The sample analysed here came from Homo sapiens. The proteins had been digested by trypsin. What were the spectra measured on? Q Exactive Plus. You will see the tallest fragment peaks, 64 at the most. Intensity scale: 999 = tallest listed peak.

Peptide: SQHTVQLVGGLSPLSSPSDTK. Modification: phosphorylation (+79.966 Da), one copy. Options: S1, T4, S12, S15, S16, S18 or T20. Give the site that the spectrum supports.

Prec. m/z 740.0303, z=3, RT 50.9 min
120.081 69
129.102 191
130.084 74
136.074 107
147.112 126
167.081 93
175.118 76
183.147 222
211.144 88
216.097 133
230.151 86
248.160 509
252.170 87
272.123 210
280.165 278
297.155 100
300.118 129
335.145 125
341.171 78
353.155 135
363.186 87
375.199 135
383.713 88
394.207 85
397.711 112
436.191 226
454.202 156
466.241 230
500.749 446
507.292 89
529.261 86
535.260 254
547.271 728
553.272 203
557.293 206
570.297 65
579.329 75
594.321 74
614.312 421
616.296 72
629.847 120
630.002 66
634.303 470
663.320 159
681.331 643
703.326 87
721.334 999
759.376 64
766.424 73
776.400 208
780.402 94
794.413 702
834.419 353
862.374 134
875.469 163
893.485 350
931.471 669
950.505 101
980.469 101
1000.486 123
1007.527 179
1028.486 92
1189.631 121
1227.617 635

Checked against y7 at 721.334, y8 at 834.419 and y9 at 931.471: S12 fits, no fit for S15. Placement on S12 fits y6 at 634.303, y7 at 721.334 and y9 at 931.471; placement on S16 does not. The ions y5 at 547.271, y7 at 721.334 and y9 at 931.471 fit S12 and not S18. The modification is assigned to S12: SQHTVQLVGGLS[+79.9663]PLSSPSDTK.

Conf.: secure, 99%
Annotated peaks: y1-H2O at 129.102, y1-NH3 at 130.084, y1 at 147.112, int. PL at 211.144, b2 at 216.097, y2-H2O at 230.151, y2 at 248.160, int. SSP at 272.123, int. PSD at 300.118, b3-H2O at 335.145, b6 2+ at 341.171, b3 at 353.155, y3 at 363.186, b7 2+ at 397.711, b4-H2O at 436.191, b4 at 454.202, y9 2+ at 466.241, y10-H3PO4 2+ at 500.749, y5-H2O at 529.261, b5-H2O at 535.260, y5 at 547.271, b5 at 553.272, y11-H3PO4 2+ at 557.293, y13-H3PO4 2+ at 614.312, y6-H2O at 616.296, y6 at 634.303, b6-H2O at 663.320, b6 at 681.331, y7-H2O at 703.326, y7 at 721.334, a7 at 766.424, b7-H2O at 776.400, b7 at 794.413, y8 at 834.419, b8-H2O at 875.469, b8 at 893.485, y9 at 931.471, b9 at 950.505, y10-H3PO4 at 1000.486, b10 at 1007.527, b12-H3PO4 at 1189.631, y13-H3PO4 at 1227.617